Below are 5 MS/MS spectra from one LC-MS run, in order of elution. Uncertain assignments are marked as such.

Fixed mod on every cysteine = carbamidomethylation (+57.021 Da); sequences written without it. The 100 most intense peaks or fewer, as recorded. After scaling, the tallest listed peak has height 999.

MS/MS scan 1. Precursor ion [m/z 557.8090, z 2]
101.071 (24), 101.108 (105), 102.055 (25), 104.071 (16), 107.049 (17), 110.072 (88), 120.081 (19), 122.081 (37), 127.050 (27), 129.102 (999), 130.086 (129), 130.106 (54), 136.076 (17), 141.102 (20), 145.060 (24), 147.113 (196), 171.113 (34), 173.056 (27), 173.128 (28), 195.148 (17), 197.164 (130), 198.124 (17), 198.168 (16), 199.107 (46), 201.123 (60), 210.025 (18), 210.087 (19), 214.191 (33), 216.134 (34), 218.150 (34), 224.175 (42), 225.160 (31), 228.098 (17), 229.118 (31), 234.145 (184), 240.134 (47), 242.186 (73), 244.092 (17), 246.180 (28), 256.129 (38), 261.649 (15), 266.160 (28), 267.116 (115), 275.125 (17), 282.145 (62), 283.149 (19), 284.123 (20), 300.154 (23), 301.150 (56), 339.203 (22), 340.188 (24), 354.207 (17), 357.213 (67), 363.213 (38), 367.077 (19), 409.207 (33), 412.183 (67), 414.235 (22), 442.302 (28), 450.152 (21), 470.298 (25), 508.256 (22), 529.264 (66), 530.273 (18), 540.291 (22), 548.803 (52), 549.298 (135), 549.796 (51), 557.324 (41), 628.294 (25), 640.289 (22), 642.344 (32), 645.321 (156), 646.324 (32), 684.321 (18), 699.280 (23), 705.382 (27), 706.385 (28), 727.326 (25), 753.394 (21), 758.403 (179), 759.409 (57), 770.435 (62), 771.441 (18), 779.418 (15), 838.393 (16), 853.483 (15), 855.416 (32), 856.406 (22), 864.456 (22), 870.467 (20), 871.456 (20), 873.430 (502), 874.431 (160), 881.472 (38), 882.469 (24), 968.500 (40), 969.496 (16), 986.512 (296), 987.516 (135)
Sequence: KLDLSNVQ[Ammonia-loss]SK
P(correct): 70%
Alternative assignments: nothing close
What each peak is: 129.102 = y1-H2O, 873.430 = y8, 986.512 = y9, 147.113 = y1, 234.145 = y2, 758.403 = y7, 874.431 = y8 13C, 645.321 = y6, 987.516 = y9 13C, 549.298 = p-NH3++, 130.086 = y1-NH3, 101.108 = a1, 242.186 = b2, 357.213 = b3, 412.183 = internal SNVQ[Ammonia-loss], 770.435 = b7, 201.123 = internal LS, 759.409 = y7 13C, 301.150 = internal SNV, 130.106 = y1-H2O 13C, 548.803 = p-H2O++, 549.796 = p-NH3++ 13C, 224.175 = b2-H2O, 968.500 = b9, 881.472 = b8, 216.134 = y2-H2O, 214.191 = a2, 855.416 = y8-H2O, 646.324 = y6 13C, 229.118 = internal LD, 225.160 = b2-NH3, 442.302 = a4, 173.128 = internal LS-CO, 470.298 = b4, 628.294 = y6-NH3, 882.469 = b8 13C, 340.188 = b3-NH3, 856.406 = y8-NH3, 339.203 = b3-H2O, 414.235 = internal LSNV, 771.441 = b7 13C, 969.496 = b9 13C

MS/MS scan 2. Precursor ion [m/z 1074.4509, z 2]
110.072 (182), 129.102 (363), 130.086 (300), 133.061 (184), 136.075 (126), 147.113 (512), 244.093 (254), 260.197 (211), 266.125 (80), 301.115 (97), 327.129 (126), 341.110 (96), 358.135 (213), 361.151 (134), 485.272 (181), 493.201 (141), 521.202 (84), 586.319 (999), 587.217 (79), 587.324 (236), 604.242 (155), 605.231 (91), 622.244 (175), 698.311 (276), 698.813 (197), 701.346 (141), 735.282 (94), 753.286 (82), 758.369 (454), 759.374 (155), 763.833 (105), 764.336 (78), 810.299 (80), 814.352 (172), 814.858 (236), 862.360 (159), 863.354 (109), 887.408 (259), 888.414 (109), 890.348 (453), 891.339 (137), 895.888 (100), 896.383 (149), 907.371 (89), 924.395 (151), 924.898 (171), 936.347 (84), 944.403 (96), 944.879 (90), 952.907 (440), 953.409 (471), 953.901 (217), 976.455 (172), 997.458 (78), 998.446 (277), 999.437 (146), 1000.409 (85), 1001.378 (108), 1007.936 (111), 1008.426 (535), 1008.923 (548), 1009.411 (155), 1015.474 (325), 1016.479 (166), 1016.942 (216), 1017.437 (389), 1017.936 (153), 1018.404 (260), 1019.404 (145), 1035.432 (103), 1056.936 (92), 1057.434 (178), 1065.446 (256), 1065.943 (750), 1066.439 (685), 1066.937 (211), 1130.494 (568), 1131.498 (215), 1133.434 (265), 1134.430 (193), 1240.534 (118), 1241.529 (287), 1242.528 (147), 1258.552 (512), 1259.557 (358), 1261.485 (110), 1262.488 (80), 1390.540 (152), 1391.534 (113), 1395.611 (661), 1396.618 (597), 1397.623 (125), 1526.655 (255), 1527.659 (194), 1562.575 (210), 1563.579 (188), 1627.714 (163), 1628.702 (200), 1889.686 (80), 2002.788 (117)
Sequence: DQGGYTMHQDQEGDTD[Dehydrated]AGLK
P(correct): 85%
Alternative assignments: nothing close
What each peak is: 586.319 = y6, 1065.943 = p-NH3++, 1066.439 = p-NH3++ 13C, 1395.611 = y13, 1396.618 = y13 13C, 1130.494 = y11, 1008.923 = y19-NH3++ 13C, 1008.426 = y19-NH3++, 147.113 = y1, 1258.552 = y12, 953.409 = y18++ 13C, 758.369 = y8, 890.348 = b8, 952.907 = y18++, 1017.437 = y19++ 13C, 129.102 = y1-H2O, 1259.557 = y12 13C, 1015.474 = y10, 130.086 = y1-NH3, 1241.529 = y12-NH3, 998.446 = y10-NH3, 698.311 = y13++, 1133.434 = b10, 1018.404 = b9, 887.408 = y9, 1065.446 = p-H2O++, 1526.655 = y14, 244.093 = b2, 587.324 = y6 13C, 814.858 = y15++ 13C, 1016.942 = y19++, 1131.498 = y11 13C, 358.135 = b4, 260.197 = y2, 1066.937 = p-NH3++ 13C2, 1562.575 = b14, 698.813 = y13++ 13C, 1527.659 = y14 13C, 1134.430 = b10 13C, 1563.579 = b14 13C, 110.072 = imm. H, 485.272 = y5, 622.244 = b6, 814.352 = y15++, 924.898 = y17++ 13C, 1016.479 = y10 13C, 1627.714 = y15, 604.242 = b6-H2O, 759.374 = y8 13C, 1017.936 = y19++ 13C2, 1390.540 = b12, 924.395 = y17++, 896.383 = y16++ 13C, 1242.528 = y12-NH3 13C, 1019.404 = b9 13C, 493.201 = a5, 701.346 = y7, 327.129 = internal TD[Dehydrated]AG, 136.075 = imm. Y, 1397.623 = y13 13C2, 1240.534 = y12-H2O, 1391.534 = b12 13C, 1007.936 = y19-H2O++, 1261.485 = b11, 888.414 = y9 13C, 763.833 = y14++, 895.888 = y16++, 301.115 = b3, 341.110 = b4-NH3, 944.403 = y18-NH3++, 735.282 = b7-H2O, 936.347 = b18-NH3++, 521.202 = b5, 753.286 = b7, 1262.488 = b11 13C, 266.125 = internal HQ, 997.458 = y10-H2O, 764.336 = y14++ 13C

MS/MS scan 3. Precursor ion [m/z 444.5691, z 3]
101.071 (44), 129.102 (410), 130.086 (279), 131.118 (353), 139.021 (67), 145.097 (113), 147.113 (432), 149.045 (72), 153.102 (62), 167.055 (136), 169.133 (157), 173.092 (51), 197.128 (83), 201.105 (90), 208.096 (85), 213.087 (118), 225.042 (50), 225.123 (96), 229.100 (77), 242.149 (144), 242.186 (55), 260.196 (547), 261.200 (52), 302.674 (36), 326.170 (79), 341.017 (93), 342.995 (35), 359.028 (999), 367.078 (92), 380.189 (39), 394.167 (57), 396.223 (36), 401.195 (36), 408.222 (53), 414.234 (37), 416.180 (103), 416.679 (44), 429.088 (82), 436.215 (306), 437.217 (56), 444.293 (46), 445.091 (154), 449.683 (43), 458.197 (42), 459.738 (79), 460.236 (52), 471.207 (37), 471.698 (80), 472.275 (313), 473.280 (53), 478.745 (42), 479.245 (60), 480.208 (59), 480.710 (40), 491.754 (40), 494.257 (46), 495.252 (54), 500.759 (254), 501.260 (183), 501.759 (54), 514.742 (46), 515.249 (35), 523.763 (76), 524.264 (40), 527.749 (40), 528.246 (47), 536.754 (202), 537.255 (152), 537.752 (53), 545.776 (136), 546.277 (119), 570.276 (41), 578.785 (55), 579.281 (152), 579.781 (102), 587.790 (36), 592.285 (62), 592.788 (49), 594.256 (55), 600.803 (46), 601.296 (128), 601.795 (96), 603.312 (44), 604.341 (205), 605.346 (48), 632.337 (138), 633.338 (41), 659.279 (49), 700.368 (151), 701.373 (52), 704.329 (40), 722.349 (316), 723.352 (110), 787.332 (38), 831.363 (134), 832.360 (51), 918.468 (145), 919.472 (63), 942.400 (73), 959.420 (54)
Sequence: not identified

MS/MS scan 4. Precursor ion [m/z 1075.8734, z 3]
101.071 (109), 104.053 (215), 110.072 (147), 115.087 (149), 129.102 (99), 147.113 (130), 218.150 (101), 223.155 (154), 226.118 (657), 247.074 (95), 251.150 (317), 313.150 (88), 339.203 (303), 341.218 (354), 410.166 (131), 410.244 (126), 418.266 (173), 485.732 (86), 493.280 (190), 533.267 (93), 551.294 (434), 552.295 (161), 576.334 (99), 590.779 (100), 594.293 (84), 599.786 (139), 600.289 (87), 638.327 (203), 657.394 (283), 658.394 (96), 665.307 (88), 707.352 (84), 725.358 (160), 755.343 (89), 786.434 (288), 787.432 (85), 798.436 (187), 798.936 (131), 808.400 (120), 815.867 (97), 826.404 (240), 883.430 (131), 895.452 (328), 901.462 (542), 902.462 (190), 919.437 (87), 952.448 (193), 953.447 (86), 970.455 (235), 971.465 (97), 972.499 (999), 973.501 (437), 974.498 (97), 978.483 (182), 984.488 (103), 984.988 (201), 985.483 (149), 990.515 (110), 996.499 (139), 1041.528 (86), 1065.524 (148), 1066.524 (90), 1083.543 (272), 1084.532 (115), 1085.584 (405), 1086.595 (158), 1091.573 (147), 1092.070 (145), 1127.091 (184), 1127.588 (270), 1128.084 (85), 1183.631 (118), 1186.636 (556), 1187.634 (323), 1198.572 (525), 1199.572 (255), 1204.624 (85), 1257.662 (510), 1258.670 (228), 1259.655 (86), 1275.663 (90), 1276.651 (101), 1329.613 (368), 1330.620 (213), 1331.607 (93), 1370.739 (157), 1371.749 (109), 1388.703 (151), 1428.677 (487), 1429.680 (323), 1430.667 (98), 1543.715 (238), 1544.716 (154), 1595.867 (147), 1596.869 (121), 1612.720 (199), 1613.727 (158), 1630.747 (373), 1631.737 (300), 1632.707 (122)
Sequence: no peptide assigned

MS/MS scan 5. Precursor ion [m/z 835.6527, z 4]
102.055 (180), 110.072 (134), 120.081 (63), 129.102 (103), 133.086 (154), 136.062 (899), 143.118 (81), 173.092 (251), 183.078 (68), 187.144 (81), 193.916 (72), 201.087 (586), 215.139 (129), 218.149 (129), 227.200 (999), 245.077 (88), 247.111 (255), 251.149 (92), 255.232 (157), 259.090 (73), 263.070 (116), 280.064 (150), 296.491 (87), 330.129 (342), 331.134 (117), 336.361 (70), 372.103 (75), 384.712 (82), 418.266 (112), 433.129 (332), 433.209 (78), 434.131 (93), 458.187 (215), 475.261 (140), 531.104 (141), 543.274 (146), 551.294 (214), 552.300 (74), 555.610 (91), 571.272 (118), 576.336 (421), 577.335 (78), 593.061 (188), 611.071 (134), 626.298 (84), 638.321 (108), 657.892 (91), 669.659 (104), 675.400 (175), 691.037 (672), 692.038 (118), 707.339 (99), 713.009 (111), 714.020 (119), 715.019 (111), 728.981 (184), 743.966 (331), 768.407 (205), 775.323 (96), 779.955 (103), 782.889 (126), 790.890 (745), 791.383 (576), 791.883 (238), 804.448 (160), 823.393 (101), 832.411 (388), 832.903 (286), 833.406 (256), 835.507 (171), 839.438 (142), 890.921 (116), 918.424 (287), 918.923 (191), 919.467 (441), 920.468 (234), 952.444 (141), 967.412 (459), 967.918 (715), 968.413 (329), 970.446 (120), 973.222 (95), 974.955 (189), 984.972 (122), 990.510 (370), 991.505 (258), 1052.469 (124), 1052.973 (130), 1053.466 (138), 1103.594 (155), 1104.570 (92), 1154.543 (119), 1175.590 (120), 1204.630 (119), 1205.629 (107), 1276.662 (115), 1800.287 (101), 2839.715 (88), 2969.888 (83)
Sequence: HLSNVSST[Phospho]GSIDM[Oxidation]VDSPQLATLADEVSASLAK
P(correct): 30%
Alternative assignments: HLSNVSS[Phospho]TGSIDM[Oxidation]VDSPQLATLADEVSASLAK [30%]; HLSNVSSTGSIDM[Oxidation]VDS[Phospho]PQLATLADEVSASLAK [15%]
Too few site-determining ions to place the modification firmly.
What each peak is, taking the likeliest candidate: 967.918 = b18-H2O++ 13C, 967.412 = b18-H2O++, 919.467 = y9, 576.336 = y6, 990.510 = y10, 968.413 = b18-H2O++ 13C2, 920.468 = y9 13C, 551.294 = b5, 102.055 = imm. E, 675.400 = y7, 804.448 = y8, 1103.594 = y11, 952.444 = b10-H3PO4, 110.072 = imm. H, 218.149 = y2, 1204.630 = y12, 418.266 = y4, 638.321 = b6, 1205.629 = y12 13C, 129.102 = y1-H2O, 707.339 = b7-H2O, 251.149 = b2, 433.209 = b9-H3PO4++, 577.335 = y6 13C, 552.300 = b5 13C

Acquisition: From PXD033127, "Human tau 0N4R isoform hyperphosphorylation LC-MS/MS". The origin of the sample is Homo sapiens. Sample details: material: recombinant tau 0N4R protein; genotype: wild type tau; treatment: PKA then SAPK4 phosphorylation. Peptides were generated by digestion with trypsin. MS/MS acquired on Q Exactive.